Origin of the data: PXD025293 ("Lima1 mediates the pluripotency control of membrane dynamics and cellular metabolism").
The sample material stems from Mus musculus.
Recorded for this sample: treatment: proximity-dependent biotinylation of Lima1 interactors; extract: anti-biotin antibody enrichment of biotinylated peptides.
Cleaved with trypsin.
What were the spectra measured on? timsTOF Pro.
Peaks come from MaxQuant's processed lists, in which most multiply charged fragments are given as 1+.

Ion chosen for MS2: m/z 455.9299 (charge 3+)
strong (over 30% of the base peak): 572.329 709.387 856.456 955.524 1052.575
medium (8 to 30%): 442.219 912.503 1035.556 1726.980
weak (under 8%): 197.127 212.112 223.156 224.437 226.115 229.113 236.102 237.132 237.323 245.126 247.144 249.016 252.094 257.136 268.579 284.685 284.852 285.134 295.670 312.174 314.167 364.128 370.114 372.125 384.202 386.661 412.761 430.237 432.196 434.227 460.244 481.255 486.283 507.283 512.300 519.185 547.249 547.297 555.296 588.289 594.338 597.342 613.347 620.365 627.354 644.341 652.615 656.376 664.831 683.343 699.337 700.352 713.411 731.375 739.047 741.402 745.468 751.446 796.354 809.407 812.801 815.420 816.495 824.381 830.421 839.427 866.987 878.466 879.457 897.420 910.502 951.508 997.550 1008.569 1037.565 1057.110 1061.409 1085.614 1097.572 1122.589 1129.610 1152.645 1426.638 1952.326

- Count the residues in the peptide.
  It contains 11 residues.

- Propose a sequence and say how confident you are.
  ITVPVFHLFHR (firm)

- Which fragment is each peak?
  1052.575 [y8], 856.456 [y6], 709.387 [y5], 572.329 [y4], 955.524 [y7], 1035.556 [y8-NH3], 442.219 [y3-NH3], 741.402 [int PVFHLF], 481.255 [int PVFH], 384.202 [int VFH], 312.174 [y2], 594.338 [int PVFHL], 285.134 [int FH], 197.127 [b2-H2O], 839.427 [y6-NH3], 247.144 [int VF]

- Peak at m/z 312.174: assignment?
  m/z 312.174 is assigned as y2, that is, the last 2 residues (HR), charge 1+.